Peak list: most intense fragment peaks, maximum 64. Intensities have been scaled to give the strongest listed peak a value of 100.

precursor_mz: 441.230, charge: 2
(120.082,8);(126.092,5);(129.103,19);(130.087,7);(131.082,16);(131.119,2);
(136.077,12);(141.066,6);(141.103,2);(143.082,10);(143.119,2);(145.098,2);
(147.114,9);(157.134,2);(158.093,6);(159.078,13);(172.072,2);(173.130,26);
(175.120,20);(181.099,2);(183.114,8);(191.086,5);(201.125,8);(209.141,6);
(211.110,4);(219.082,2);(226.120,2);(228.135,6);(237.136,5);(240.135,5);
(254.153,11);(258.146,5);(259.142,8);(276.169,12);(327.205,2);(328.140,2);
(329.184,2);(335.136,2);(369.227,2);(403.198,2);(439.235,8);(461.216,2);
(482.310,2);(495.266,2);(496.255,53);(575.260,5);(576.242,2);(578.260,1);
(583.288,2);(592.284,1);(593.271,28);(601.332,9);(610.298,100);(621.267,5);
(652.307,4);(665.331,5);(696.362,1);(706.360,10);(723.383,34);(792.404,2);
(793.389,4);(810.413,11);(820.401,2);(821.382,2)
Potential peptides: {"ASLNGYTR": 0.99}
Mods: none
Backbone bonds with an ion: 7 of 7
Observed mass: 880.445 Da
Marked peaks:
610.298 y5
496.255 y4
723.383 y6
593.271 y5-NH3
173.130 SL-CO internal
175.120 y1
131.082 a2
159.078 b2
136.077 imm(Y)
276.169 y2
254.153 b3-H2O
810.413 y7
706.360 y6-NH3
201.125 SL internal
259.142 y2-NH3
183.114 SL-H2O internal
439.235 y3
158.093 y1-NH3
228.135 LN internal
141.066 b2-H2O
793.389 y7-NH3
172.072 NG internal
792.404 y7-H2O
335.136 NGY internal
592.284 y5-H2O

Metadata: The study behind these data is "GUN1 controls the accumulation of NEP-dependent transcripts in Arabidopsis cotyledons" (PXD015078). Source organism: Arabidopsis thaliana. The sample: strain: Col-0; genotype: wild type; material: seedlings (cotyledons); treatment: lincomycin; time: 6 days after sowing; extract: soluble protein fraction. Digestion of the proteins employed trypsin. Instrument: Q Exactive.